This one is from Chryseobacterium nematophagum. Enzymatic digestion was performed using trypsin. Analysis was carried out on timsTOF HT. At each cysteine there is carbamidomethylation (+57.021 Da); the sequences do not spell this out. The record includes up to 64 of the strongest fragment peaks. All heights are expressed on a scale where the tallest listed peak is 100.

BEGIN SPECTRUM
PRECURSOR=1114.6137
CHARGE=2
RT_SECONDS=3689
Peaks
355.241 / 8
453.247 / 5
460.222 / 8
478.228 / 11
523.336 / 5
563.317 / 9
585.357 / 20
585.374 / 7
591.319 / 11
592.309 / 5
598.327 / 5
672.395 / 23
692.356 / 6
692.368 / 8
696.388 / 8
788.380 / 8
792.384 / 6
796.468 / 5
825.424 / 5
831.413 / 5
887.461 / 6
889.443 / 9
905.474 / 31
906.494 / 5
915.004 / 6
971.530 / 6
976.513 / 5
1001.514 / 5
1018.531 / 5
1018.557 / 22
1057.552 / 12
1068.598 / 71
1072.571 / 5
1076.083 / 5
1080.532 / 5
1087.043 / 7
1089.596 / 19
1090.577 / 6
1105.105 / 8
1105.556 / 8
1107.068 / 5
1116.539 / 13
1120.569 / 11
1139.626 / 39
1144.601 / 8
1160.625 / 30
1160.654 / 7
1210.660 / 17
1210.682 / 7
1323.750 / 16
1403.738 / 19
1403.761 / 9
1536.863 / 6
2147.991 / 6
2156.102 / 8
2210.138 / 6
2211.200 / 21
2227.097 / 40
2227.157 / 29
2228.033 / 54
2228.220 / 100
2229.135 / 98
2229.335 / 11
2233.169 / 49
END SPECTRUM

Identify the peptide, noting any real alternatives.
NYSLITNVLAAPEGISPLQ(deam)VK, strong

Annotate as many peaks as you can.
460.22 b4-H2O, 478.23 b4, 563.32 a5, 585.36 y5, 591.32 b5, 672.40 y6, 692.36 b6, 788.38 b7-H2O, 887.46 b8-H2O, 905.47 b8, 971.53 y9, 1001.51 b9-NH3, 1018.56 b9, 1068.60 y10, 1072.57 b10-NH3, 1089.60 b10, 1139.63 y11, 1160.63 b11, 1210.66 y12, 1323.75 y13, 1536.86 y15, 2228.22 prec

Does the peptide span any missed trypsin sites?
There are none.

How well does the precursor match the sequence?
Expected m/z 1114.6123; deviation +1.3 ppm.

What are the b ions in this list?
b4, b5, b6, b8, b9, b10 and b11.